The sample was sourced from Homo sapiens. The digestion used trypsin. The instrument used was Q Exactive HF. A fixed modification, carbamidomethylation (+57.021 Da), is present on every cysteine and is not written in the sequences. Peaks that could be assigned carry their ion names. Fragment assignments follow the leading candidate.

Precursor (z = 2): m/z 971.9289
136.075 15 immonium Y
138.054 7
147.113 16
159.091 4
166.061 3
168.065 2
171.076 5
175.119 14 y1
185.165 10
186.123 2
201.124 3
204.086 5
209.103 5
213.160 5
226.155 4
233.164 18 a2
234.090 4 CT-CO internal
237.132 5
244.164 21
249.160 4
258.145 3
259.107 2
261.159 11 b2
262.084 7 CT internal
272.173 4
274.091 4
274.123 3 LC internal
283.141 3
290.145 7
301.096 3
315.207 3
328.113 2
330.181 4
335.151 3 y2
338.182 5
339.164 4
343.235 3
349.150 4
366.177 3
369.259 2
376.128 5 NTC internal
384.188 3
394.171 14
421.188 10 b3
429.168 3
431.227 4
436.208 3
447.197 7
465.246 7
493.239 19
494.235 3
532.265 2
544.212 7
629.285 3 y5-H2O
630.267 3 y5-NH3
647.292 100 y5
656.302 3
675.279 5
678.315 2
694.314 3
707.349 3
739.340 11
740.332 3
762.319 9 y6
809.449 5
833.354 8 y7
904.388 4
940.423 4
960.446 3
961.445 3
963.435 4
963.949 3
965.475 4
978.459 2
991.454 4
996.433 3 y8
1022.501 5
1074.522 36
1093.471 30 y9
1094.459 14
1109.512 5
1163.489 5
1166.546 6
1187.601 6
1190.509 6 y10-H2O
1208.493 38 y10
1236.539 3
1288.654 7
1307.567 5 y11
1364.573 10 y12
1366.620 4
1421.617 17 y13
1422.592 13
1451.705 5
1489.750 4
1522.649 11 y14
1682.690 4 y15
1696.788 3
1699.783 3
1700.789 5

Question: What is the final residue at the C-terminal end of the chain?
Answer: Arginine, symbol R.

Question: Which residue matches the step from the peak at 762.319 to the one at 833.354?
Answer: The step is 71.035; alanine (A) has residue mass 71.037 and matches it.

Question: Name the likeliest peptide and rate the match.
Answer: FLCTGGVS[Formyl]PYADPNTCR
Assignment confidence: 90%
Not ruled out: none found